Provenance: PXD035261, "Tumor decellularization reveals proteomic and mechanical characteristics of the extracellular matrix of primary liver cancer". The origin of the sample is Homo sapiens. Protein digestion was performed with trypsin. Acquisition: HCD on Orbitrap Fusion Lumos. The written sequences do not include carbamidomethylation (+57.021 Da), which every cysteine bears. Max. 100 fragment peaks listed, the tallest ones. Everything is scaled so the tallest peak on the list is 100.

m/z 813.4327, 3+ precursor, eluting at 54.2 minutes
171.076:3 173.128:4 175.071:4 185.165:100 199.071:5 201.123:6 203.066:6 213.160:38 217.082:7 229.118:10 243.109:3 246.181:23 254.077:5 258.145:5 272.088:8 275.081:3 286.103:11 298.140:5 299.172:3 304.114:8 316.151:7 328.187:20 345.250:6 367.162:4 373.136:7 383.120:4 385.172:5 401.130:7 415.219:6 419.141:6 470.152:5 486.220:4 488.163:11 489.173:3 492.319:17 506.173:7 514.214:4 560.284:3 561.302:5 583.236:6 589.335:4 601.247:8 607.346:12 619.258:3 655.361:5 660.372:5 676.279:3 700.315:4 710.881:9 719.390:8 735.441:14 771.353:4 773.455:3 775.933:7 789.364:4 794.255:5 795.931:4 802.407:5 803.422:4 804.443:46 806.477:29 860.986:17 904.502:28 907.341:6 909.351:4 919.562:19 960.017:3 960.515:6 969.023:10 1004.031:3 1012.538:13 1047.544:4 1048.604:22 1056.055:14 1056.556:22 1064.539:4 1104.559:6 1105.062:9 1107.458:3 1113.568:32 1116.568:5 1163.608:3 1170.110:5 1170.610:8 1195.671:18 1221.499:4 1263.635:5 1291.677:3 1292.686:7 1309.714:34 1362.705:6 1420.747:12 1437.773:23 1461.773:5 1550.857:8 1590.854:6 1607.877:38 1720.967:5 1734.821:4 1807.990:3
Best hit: VLDSSESIGLQNFEIAKDFVVK, 0.99
Chemical formula: C110H176N26O36 | Share of listed intensity explained: 81% | Bonds covered: 20 of 21 | Source protein: Collagen alpha-1(VI) chain (COL6A1, P12109) | Species: Homo sapiens | Observed mass: 2437.276 Da | Cleavage: one end was not made by the enzyme
Fragment assignments: 173.128 [y3^2+], 175.071 [internal SS], 185.165 [a2], 199.071 [internal SE-18], 201.123 [internal SI], 203.066 [internal DS], 213.160 [b2], 217.082 [internal SE], 229.118 [internal LD], 243.109 [internal QN], 246.181 [y2], 258.145 [internal SIG], 286.103 [internal SSE-18], 298.140 [internal LDS-18], 299.172 [internal GLQ], 304.114 [internal SSE], 316.151 [internal LDS], 328.187 [b3], 345.250 [y3], 415.219 [b4], 419.141 [internal DSSE], 492.319 [y4], 589.335 [y5-18], 607.346 [y5], 655.361 [y11^2+], 700.315 [b7-18], 710.881 [y12-17^2+], 719.390 [y12^2+], 735.441 [y6], 775.933 [y13^2+], 795.931 [y14-17^2+], 804.443 [y14^2+], 806.477 [y7], 860.986 [y15^2+], 904.502 [y16^2+], 919.562 [y8], 960.017 [y17-18^2+], 960.515 [y17-17^2+], 969.023 [y17^2+], 1004.031 [y18-17^2+], 1012.538 [y18^2+], 1048.604 [y9], 1056.055 [y19^2+], 1056.556 [y19^2+ 13C], 1104.559 [y20-18^2+], 1105.062 [y20-17^2+], 1113.568 [y20^2+], 1170.110 [y21^2+], 1170.610 [y21^2+ 13C], 1195.671 [y10], 1292.686 [y11-17], 1309.714 [y11], 1420.747 [y12-17], 1437.773 [y12], 1550.857 [y13], 1590.854 [y14-17], 1607.877 [y14], 1720.967 [y15], 1807.990 [y16]